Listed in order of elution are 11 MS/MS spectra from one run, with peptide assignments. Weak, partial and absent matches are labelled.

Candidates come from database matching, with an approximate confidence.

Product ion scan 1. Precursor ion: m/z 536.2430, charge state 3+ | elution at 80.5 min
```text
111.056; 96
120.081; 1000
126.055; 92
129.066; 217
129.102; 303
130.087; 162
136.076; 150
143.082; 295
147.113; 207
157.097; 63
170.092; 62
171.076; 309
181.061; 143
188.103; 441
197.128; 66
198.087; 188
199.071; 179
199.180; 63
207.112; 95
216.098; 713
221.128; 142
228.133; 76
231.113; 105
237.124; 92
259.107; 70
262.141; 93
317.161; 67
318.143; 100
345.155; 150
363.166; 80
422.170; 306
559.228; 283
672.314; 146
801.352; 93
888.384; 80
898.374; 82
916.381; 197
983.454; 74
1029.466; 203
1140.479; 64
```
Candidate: NTFSQLS[+27.9949]ELHC[+57.0215]DK 90%
Formula: C67H103N19O25S
Theoretical neutral mass: 1605.7093 Da
Precursor error: -1.3 ppm
Residues the ladder does not order: N1-T2, S4-Q5
Ion assignments: immonium F at 120.081, y1-H2O at 129.102, y1-NH3 at 130.087, y1 at 147.113, a2 at 188.103, b2-H2O at 198.087, b2-NH3 at 199.071, b2 at 216.098, y2 at 262.141, b3-H2O at 345.155, b3 at 363.166, y3 at 422.170, y4 at 559.228, y5 at 672.314, y6 at 801.352, y7-H2O at 898.374, y7 at 916.381, y8 at 1029.466

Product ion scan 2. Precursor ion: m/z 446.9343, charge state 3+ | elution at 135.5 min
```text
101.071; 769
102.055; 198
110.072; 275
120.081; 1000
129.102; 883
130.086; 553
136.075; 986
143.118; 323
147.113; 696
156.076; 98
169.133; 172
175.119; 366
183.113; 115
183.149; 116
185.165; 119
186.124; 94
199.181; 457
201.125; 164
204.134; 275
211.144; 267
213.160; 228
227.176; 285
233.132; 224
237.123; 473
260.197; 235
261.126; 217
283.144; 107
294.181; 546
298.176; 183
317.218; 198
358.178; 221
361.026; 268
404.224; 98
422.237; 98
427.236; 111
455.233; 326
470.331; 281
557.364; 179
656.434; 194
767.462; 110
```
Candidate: M[+15.9949]IPPVQVSPLIK with an M+1 precursor 99%
Formula: C62H108N14O16S
Theoretical neutral mass: 1336.7788 Da
Residues the ladder does not order: M1-I2, V5-Q6, P9-L10
Ion assignments: immonium Q at 101.071, y1-H2O at 129.102, y1-NH3 at 130.086, y1 at 147.113, a2 at 233.132, y2 at 260.197, b2 at 261.126, b3-CH4SO at 294.181, internal-SPL at 298.176, b3 at 358.178, internal-PPVQ at 422.237, a4 at 427.236, b4 at 455.233, y4 at 470.331, y5 at 557.364, y6 at 656.434, y7-NH3 at 767.462

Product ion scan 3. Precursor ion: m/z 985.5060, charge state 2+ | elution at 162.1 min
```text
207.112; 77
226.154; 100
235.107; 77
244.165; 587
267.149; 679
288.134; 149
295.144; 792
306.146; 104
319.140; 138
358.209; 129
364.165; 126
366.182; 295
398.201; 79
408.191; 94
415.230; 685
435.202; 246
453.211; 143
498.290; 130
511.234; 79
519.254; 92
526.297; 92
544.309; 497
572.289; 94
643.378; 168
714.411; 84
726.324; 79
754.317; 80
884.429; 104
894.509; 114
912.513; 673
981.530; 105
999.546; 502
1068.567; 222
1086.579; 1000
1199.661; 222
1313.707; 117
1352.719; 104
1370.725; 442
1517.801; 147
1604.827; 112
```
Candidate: no reliable match

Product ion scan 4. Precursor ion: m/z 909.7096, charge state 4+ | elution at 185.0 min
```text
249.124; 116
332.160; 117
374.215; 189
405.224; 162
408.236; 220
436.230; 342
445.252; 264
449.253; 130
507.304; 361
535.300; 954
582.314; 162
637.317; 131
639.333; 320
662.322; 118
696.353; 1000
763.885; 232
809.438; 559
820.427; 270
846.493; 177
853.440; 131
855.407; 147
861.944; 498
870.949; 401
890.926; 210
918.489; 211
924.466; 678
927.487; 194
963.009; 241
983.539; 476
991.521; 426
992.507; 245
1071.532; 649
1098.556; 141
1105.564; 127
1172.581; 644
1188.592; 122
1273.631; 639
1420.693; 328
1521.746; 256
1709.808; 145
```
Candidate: LGQHVPTLHPTSEELTIAGMTFTTFDLGGHAQAR with an M+2 precursor 99%
Formula: C160H249N45O50S
Theoretical neutral mass: 3632.8046 Da
Residues the ladder does not order: L1-H4, P6-H9, P10-E14, Q32-R34
Ion assignments: internal-TF at 249.124, y3 at 374.215, y8^2+ at 405.224, a4 at 408.236, b4 at 436.230, y4 at 445.252, internal-PTLH at 449.253, a5 at 507.304, b5 at 535.300, y5 at 582.314, y12^2+ at 637.317, y6 at 639.333, y7 at 696.353, b14^2+ at 763.885, y8 at 809.438, b15^2+ at 820.427, y16^2+ at 855.407, b16-H2O^2+ at 861.944, b16^2+ at 870.949, y17^2+ at 890.926, b17-H2O^2+ at 918.489, y9 at 924.466, b17^2+ at 927.487, b18^2+ at 963.009, b9 at 983.539, b19^2+ at 991.521, y10 at 1071.532, b21-H2O^2+ at 1098.556, y11 at 1172.581, y12 at 1273.631, y13 at 1420.693, y14 at 1521.746, y16 at 1709.808

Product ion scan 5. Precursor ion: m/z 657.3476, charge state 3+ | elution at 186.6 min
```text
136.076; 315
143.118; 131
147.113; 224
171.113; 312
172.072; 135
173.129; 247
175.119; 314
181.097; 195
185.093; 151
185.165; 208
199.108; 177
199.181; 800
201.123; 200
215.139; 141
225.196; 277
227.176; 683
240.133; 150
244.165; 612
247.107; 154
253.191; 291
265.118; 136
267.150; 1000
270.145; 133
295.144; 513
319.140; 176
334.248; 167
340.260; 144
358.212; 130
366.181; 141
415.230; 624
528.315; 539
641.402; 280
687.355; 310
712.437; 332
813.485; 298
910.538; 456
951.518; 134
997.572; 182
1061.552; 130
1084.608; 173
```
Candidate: FFASFGNLSSPTALLGNPK with an M+2 precursor 98%
Formula: C92H138N22O26
Theoretical neutral mass: 1967.0153 Da
Protein: Hemoglobin subunit beta (B5G112)
Residues the ladder does not order: S4-L8
Ion assignments: internal-LG-CO at 143.118, y1 at 147.113, internal-LG at 171.113, internal-GN at 172.072, internal-LS-CO at 173.129, internal-PT-H2O at 181.097, internal-SP at 185.093, internal-PT at 199.108, internal-LL-CO at 199.181, internal-LS at 201.123, internal-LL at 227.176, y2 at 244.165, a2 at 267.150, internal-PTA at 270.145, b2 at 295.144, internal-FGN at 319.140, y3 at 358.212, b3 at 366.181, y4 at 415.230, y5 at 528.315, y6 at 641.402, y7 at 712.437, y8 at 813.485, y9 at 910.538, y10 at 997.572, y11 at 1084.608

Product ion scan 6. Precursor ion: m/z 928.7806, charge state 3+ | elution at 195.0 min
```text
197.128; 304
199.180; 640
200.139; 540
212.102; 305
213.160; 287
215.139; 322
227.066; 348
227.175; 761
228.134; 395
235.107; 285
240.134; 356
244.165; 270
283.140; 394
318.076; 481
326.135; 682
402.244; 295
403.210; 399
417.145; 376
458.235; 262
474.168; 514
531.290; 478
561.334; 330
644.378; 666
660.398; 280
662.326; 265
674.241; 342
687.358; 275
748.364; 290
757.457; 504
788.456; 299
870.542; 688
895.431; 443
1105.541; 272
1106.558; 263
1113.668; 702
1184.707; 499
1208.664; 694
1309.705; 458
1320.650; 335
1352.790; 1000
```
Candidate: [+42.0106]-DC[+57.0215]VGAEVENAC[+57.0215]ANPAAGSVILLENLR 40%
Ion assignments: internal-VGA at 228.134, internal-PAA at 240.134, internal-ANP at 283.140, b2 at 318.076, y3 at 402.244, b3 at 417.145, b4 at 474.168, y4 at 531.290, y5 at 644.378, b6 at 674.241, y6 at 757.457, y7 at 870.542, y10 at 1113.668, y11 at 1184.707, y13 at 1352.790

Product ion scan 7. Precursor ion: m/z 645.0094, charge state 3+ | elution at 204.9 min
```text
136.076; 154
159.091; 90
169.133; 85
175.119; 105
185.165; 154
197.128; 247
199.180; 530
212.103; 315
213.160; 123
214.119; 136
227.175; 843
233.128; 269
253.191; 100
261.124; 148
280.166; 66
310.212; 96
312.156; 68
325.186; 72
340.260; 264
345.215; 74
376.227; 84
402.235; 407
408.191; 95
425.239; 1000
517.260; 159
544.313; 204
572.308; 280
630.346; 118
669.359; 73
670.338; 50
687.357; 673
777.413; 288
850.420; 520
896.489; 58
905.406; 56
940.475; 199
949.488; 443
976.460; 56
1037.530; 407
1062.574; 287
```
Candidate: [+26.0157]-LGLDFPNLPYFIDGPTK 90%
Theoretical neutral mass: 1932.0033 Da
Precursor error: +1.6 ppm
Protein: Glutathione S-transferase (LOC115490595, A0A674G974)
Residues the ladder does not order: L1-G2, N7-L8, P15-K17
Ion assignments: immonium Y at 136.076, a2 at 169.133, b2 at 197.128, b3 at 310.212, internal-PNL at 325.186, y3 at 345.215, y4 at 402.235, internal-PYF at 408.191, b4 at 425.239, y5 at 517.260, a5 at 544.313, b5 at 572.308, y6 at 630.346, b6 at 669.359, y7 at 777.413, b8 at 896.489, y8 at 940.475, y9 at 1037.530

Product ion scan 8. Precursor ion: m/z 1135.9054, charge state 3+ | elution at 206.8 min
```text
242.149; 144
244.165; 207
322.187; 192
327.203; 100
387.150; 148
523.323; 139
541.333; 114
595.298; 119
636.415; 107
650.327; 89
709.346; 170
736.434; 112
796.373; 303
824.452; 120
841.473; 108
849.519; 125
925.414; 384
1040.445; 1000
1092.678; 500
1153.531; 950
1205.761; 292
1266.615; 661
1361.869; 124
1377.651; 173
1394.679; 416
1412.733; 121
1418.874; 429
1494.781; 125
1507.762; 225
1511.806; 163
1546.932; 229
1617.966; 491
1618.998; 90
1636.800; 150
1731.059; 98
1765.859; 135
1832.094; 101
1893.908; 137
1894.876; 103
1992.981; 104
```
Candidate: QKLETQLTENNIVQEELQLLDESNC[+57.0215]IFR with an M+1 precursor 98%
Formula: C145H238N40O52S
Theoretical neutral mass: 3403.6929 Da
Protein: Prefoldin subunit 6 (PFDN6, A0A674H8F9)
Residues the ladder does not order: Q1-L7, T8-N11, C25-I26, F27-R28
Ion assignments: internal-QL at 242.149, y2 at 322.187, internal-NIV at 327.203, internal-QEE at 387.150, y4 at 595.298, b11^2+ at 650.327, y5 at 709.346, y6 at 796.373, b7-NH3 at 824.452, b7 at 841.473, y7 at 925.414, y8 at 1040.445, y9 at 1153.531, y10 at 1266.615, y11-NH3 at 1377.651, y11 at 1394.679, b12 at 1412.733, b13-NH3 at 1494.781, y12 at 1507.762, b13 at 1511.806, y13 at 1636.800, y14 at 1765.859, y15 at 1893.908, y16 at 1992.981

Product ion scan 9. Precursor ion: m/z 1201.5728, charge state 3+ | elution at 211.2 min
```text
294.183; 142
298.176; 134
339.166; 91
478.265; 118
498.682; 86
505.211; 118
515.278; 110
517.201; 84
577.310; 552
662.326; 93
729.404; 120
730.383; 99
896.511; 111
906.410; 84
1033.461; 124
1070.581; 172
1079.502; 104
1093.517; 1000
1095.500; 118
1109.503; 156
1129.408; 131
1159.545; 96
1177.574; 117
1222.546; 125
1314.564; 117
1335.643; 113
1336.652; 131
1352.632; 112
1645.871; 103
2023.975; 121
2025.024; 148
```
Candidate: IGYNPDTVAFVPISGWNGDNM[+15.9949]LEPSSNMPWFK with an M+3 precursor 25% or IGYNPDTVAFVPISGW[+15.9949]NGDNMLEPSSNMPWFK with an M+3 precursor 10% or IGYNPDTVAFVPISGWN[+0.9840]GDNM[+15.9949]LEPSSNMPWFK with an M+2 precursor 10% or IGYN[+0.9840]PDTVAFVPISGWNGDNM[+15.9949]LEPSSNMPWFK with an M+2 precursor 5%
Ion assignments for the leading candidate: y2 at 294.183, internal-PIS at 298.176, y4 at 577.310, y9 at 1093.517, b11 at 1177.574, y10 at 1222.546, y11 at 1335.643, y11 M+1 at 1336.652

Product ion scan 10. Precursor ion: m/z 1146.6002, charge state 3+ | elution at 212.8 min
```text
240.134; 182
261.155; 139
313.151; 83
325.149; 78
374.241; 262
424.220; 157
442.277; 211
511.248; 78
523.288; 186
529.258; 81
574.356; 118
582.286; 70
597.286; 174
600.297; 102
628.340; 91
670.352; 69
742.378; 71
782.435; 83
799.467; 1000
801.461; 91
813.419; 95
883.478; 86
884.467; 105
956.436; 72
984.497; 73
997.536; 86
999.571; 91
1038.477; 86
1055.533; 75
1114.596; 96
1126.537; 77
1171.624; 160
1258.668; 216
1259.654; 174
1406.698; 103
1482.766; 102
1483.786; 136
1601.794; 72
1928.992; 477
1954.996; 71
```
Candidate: EATNLAN[+0.9840]GVLASLNLPAAIEDVSGDTVPQSILNK with an M+2 precursor 90%
Formula: C148H247N39O54
Theoretical neutral mass: 3434.7781 Da
Protein: Programmed cell death 6-interacting protein (PDCD6IP, H0YU13)
Residues the ladder does not order: E1-L5, N7-L10, S12-L15, P16-I19, E20-V22, T26-V27, P28-Q29, S30-I31, N33-K34
Ion assignments: internal-PAA at 240.134, y2 at 261.155, internal-PQS at 313.151, y3 at 374.241, b5-H2O at 511.248, b5 at 529.258, y5 at 574.356, b6-H2O at 582.286, internal-PAAIED at 597.286, b6 at 600.297, y13-H2O^2+ at 670.352, y7-NH3 at 782.435, y7 at 799.467, y17-H2O^2+ at 884.467, b10 at 984.497, y9 at 999.571, b11 at 1055.533, y10 at 1114.596, y11 at 1171.624, y12 at 1258.668, b15 at 1482.766, y15 at 1601.794

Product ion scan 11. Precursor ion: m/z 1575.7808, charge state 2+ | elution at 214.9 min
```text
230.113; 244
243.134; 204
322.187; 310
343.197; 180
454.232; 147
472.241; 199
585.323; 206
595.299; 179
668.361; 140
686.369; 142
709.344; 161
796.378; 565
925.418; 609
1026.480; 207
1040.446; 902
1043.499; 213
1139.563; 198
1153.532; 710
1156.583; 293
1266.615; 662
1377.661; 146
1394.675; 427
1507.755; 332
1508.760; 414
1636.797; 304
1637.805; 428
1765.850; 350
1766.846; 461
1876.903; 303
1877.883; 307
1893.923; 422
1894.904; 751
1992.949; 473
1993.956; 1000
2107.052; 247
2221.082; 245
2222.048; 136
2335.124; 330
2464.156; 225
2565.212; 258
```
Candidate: LETQLTENNIVQ[+0.9840]EELQLLDESNC[+57.0215]IFR with an M+1 precursor 90%
Formula: C134H217N35O50S
Theoretical neutral mass: 3148.5234 Da
Protein: Prefoldin subunit 6 (PFDN6, A0A674H8F9)
Residues the ladder does not order: L1-E2, T3-Q4, V11-Q12, C23-I24, F25-R26
Ion assignments: internal-TQ at 230.113, b2 at 243.134, y2 at 322.187, internal-TQL at 343.197, b4-H2O at 454.232, b4 at 472.241, b5 at 585.323, y4 at 595.299, b6-H2O at 668.361, b6 at 686.369, y5 at 709.344, y6 at 796.378, y7 at 925.418, b9-NH3 at 1026.480, y8 at 1040.446, b9 at 1043.499, b10-NH3 at 1139.563, y9 at 1153.532, b10 at 1156.583, y10 at 1266.615, y11 at 1394.675, y12 at 1507.755, y12 M+1 at 1508.760, y13 at 1636.797, y13 M+1 at 1637.805, y14 at 1765.850, y14 M+1 at 1766.846, y16 at 1993.956, y17 at 2107.052, y18 at 2221.082, y19 at 2335.124, y20 at 2464.156, y21 at 2565.212

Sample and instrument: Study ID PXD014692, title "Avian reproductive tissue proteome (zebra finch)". The origin of the sample is Taeniopygia guttata. Conditions of this sample: run type: fraction series; extract: RIPA buffer protein extract, SDS-PAGE in-gel tryptic digest. The peptides come from proteins digested with trypsin. Spectra were recorded on Q Exactive using HCD fragmentation.